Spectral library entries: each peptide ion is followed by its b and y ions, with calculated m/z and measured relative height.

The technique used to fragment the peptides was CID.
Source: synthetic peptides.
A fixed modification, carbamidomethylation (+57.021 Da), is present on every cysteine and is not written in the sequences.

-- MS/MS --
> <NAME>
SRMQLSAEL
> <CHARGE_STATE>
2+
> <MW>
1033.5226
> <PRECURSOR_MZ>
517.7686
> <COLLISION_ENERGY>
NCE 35
m/e | Relative intensity [%] | Annotation
244.140 | 3 | b2
252.123 | 1 | b4++
261.145 | 7 | y2
332.182 | 6 | y3
352.181 | 1 | b6++
375.181 | 1 | b3
387.700 | 6 | b7++
419.214 | 13 | y4
452.221 | 100 | b8++
474.253 | 1 | y8++
503.239 | 9 | b4
532.298 | 5 | y5
616.324 | 28 | b5
660.356 | 1 | y6
703.356 | 14 | b6
774.393 | 31 | b7
791.397 | 3 | y7
903.435 | 30 | b8

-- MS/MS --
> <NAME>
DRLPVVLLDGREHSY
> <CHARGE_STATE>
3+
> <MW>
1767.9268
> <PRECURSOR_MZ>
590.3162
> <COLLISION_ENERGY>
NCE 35
m/e | Relative intensity [%] | Annotation
182.081 | 4 | y1
268.111 | 1 | y4++
269.113 | 15 | y2
272.135 | 1 | b2
291.174 | 1 | b5++
340.708 | 6 | b6++
346.162 | 1 | y5++
374.672 | 23 | y6++
385.219 | 2 | b3
397.250 | 15 | b7++
406.172 | 2 | y3
432.186 | 3 | y7++
453.792 | 5 | b8++
482.272 | 2 | b4
488.728 | 9 | y8++
511.306 | 1 | b9++
535.215 | 2 | y4
539.816 | 1 | b10++
545.270 | 8 | y9++
581.341 | 23 | b5
617.867 | 5 | b11++
680.409 | 44 | b6
682.388 | 32 | b12++
691.316 | 2 | y5
748.337 | 13 | y6
749.407 | 9 | y13++
750.918 | 100 | b13++
793.493 | 33 | b7
794.434 | 20 | b14++
827.457 | 1 | y14++
863.364 | 35 | y7
906.577 | 3 | b8
976.448 | 15 | y8
1021.604 | 18 | b9
1078.625 | 1 | b10
1089.532 | 4 | y9
1188.601 | 1 | y10
1234.727 | 1 | b11
1287.669 | 1 | y11
1363.769 | 1 | b12

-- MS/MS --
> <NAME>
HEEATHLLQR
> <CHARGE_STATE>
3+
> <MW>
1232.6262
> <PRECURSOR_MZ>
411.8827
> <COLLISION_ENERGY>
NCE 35
m/e | Relative intensity [%] | Annotation
152.092 | 1 | y2++
175.119 | 11 | y1
234.098 | 1 | b4++
265.176 | 2 | y4++
267.109 | 10 | b2
284.622 | 1 | b5++
303.178 | 13 | y2
333.706 | 30 | y5++
353.151 | 100 | b6++
384.230 | 6 | y6++
396.151 | 15 | b3
409.693 | 1 | b7++
416.262 | 23 | y3
419.748 | 4 | y7++
466.235 | 8 | b8++
467.188 | 7 | b4
484.270 | 21 | y8++
529.346 | 74 | y4
530.265 | 26 | b9++
548.791 | 42 | y9++
568.236 | 21 | b5
666.405 | 5 | y5
705.295 | 14 | b6
767.452 | 2 | y6
818.379 | 1 | b7
838.489 | 1 | y7
931.463 | 1 | b8

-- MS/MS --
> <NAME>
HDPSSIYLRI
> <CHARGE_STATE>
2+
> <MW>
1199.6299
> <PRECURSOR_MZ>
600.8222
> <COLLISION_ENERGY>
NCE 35
m/e | Relative intensity [%] | Annotation
253.093 | 45 | b2
288.203 | 1 | y2
319.151 | 1 | b6++
339.221 | 1 | y5++
350.146 | 1 | b3
400.682 | 1 | b7++
401.287 | 1 | y3
426.253 | 1 | y7++
437.178 | 1 | b4
457.224 | 1 | b8++
474.779 | 2 | y8++
524.210 | 1 | b5
532.293 | 2 | y9++
535.275 | 4 | b9++
564.350 | 4 | y4
637.294 | 1 | b6
677.434 | 2 | y5
764.466 | 2 | y6
800.357 | 1 | b7
851.499 | 2 | y7
913.441 | 1 | b8
948.551 | 100 | y8
1063.578 | 9 | y9
1069.542 | 1 | b9

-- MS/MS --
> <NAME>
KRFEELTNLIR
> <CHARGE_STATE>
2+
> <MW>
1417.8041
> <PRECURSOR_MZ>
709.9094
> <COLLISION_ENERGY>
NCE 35
m/e | Relative intensity [%] | Annotation
285.203 | 17 | b2
288.203 | 18 | y2
365.235 | 2 | y6++
401.287 | 16 | y3
402.224 | 7 | b6++
432.272 | 7 | b3
494.277 | 5 | y8++
509.769 | 15 | b8++
515.330 | 16 | y4
561.314 | 100 | b4
567.811 | 6 | y9++
616.378 | 25 | y5
690.357 | 62 | b5
729.462 | 54 | y6
803.441 | 10 | b6
858.504 | 46 | y7
904.489 | 7 | b7
987.547 | 15 | y8
1018.532 | 8 | b8
1131.616 | 12 | b9
1134.615 | 43 | y9
1244.700 | 13 | b10

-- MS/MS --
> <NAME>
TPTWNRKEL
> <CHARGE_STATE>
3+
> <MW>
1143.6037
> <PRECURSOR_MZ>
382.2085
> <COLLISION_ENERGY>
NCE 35
m/e | Relative intensity [%] | Annotation
132.102 | 17 | y1
195.123 | 4 | y3++
199.108 | 13 | b2
261.145 | 3 | y2
273.174 | 1 | y4++
300.155 | 2 | b3
330.195 | 2 | y5++
389.239 | 3 | y3
423.235 | 6 | y6++
442.741 | 11 | b7++
473.759 | 59 | y7++
486.235 | 3 | b4
507.262 | 54 | b8++
522.285 | 100 | y8++
545.341 | 3 | y4
600.278 | 1 | b5
659.383 | 1 | y5
756.379 | 1 | b6
845.463 | 1 | y6
884.474 | 1 | b7

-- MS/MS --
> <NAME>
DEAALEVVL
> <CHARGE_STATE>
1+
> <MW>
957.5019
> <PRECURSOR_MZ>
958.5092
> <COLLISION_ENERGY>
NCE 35
m/e | Relative intensity [%] | Annotation
316.114 | 1 | b3
387.151 | 1 | b4
500.235 | 3 | b5
572.365 | 1 | y5
629.278 | 10 | b6
643.403 | 1 | y6
714.440 | 11 | y7
728.346 | 45 | b7
827.415 | 100 | b8
843.482 | 2 | y8

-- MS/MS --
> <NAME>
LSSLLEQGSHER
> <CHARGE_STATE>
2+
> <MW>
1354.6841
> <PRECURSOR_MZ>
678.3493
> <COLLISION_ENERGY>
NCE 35
m/e | Relative intensity [%] | Annotation
201.123 | 1 | b2
288.155 | 5 | b3
304.162 | 10 | y2
357.170 | 1 | y6++
401.239 | 12 | b4
421.691 | 3 | y7++
441.220 | 14 | y3
478.233 | 16 | y8++
514.324 | 8 | b5
528.253 | 17 | y4
534.775 | 15 | y9++
578.291 | 84 | y10++
585.274 | 70 | y5
591.293 | 1 | b11++
621.807 | 36 | y11++
643.366 | 10 | b6
713.333 | 65 | y6
771.425 | 8 | b7
828.446 | 4 | b8
842.375 | 100 | y7
915.478 | 4 | b9
955.459 | 62 | y8
1052.537 | 10 | b10
1068.543 | 9 | y9
1155.575 | 9 | y10
1181.580 | 15 | b11
1242.607 | 1 | y11

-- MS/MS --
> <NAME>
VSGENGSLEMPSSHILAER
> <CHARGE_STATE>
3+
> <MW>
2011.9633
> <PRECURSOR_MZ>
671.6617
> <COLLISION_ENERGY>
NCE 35
m/e | Relative intensity [%] | Annotation
244.129 | 4 | b3
301.187 | 2 | y5++
304.162 | 1 | y2
373.172 | 5 | b4
375.199 | 4 | y3
413.233 | 2 | y7++
487.215 | 6 | b5
488.283 | 8 | y4
505.275 | 25 | y9++
544.236 | 2 | b6
570.795 | 26 | y10++
601.367 | 8 | y5
631.268 | 2 | b7
635.316 | 17 | y11++
691.858 | 14 | y12++
735.375 | 24 | y13++
738.426 | 3 | y6
744.352 | 4 | b8
763.885 | 40 | y14++
819.893 | 3 | b16++
820.907 | 55 | y15++
825.458 | 1 | y7
855.412 | 5 | b17++
873.395 | 5 | b9
885.428 | 33 | y16++
912.490 | 4 | y8
913.939 | 100 | y17++
919.933 | 2 | b18++
957.455 | 50 | y18++
1004.435 | 3 | b10
1009.543 | 13 | y9
1101.488 | 2 | b11
1140.583 | 3 | y10
1188.520 | 1 | b12
1269.626 | 1 | y11
1382.710 | 1 | y12
1526.763 | 1 | y14
1638.779 | 1 | b16

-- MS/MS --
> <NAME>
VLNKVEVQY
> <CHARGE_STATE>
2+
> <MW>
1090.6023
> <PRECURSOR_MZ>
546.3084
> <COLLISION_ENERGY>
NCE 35
m/e | Relative intensity [%] | Annotation
182.081 | 22 | y1
213.160 | 20 | b2
228.152 | 9 | b4++
310.140 | 24 | y2
327.203 | 5 | b3
342.208 | 1 | b6++
383.211 | 3 | y6++
391.742 | 10 | b7++
409.208 | 24 | y3
440.232 | 1 | y7++
455.771 | 100 | b8++
496.774 | 4 | y8++
538.251 | 13 | y4
554.366 | 12 | b5
637.319 | 10 | y5
683.409 | 41 | b6
765.414 | 7 | y6
782.477 | 57 | b7
879.457 | 58 | y7
910.536 | 67 | b8
992.541 | 2 | y8

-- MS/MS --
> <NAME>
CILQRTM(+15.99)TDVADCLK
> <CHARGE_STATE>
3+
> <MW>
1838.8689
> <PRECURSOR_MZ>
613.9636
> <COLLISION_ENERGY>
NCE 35
m/e | Relative intensity [%] | Annotation
260.197 | 1 | y2
268.131 | 1 | y4++
274.122 | 8 | b2
336.187 | 1 | b5++
353.184 | 1 | y6++
387.206 | 6 | b3
420.228 | 2 | y3
460.228 | 7 | b7++
461.221 | 2 | y8++
510.752 | 2 | b8++
515.265 | 6 | b4
535.254 | 6 | y4
568.265 | 9 | b9++
585.263 | 6 | y10++
606.292 | 11 | y5
653.318 | 1 | b11++
663.313 | 14 | y11++
671.366 | 1 | b5
705.360 | 6 | y6
710.832 | 2 | b12++
727.342 | 22 | y12++
772.413 | 4 | b6
783.884 | 100 | y13++
790.847 | 2 | b13++
820.387 | 4 | y7
840.426 | 1 | y14++
847.389 | 2 | b14++
919.449 | 1 | b7
921.435 | 5 | y8
1020.497 | 1 | b8
1068.470 | 1 | y9
1135.523 | 1 | b9
1169.518 | 1 | y10
1234.592 | 1 | b10
1325.619 | 1 | y11
1420.656 | 1 | b12